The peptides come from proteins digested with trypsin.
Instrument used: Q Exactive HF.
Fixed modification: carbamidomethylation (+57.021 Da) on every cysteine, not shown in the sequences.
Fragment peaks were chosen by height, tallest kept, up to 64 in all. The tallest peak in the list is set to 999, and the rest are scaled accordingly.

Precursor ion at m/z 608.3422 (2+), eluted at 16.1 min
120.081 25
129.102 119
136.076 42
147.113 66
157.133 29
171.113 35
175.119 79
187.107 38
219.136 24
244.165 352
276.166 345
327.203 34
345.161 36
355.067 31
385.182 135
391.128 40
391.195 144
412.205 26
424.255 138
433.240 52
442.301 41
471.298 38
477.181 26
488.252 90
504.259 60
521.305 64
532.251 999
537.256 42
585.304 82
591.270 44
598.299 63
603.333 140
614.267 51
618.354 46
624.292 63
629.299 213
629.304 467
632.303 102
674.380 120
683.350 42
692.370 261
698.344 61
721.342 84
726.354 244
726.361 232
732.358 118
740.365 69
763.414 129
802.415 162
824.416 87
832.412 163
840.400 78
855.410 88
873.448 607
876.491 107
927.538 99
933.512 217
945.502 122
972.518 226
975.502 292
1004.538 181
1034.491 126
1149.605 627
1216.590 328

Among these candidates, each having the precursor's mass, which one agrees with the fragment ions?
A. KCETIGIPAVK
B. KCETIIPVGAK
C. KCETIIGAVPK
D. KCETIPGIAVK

C, that is, KCETIIGAVPK. How many b and y ions does each candidate match? 4 for A, 4 for B, 8 for C and 4 for D.

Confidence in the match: 0.99
Peak labels: 129.102 y1-H2O, 147.113 y1, 244.165 y2, 471.298 y5, 632.303 b5, 802.415 b7, 873.448 b8, 927.538 y9, 972.518 b9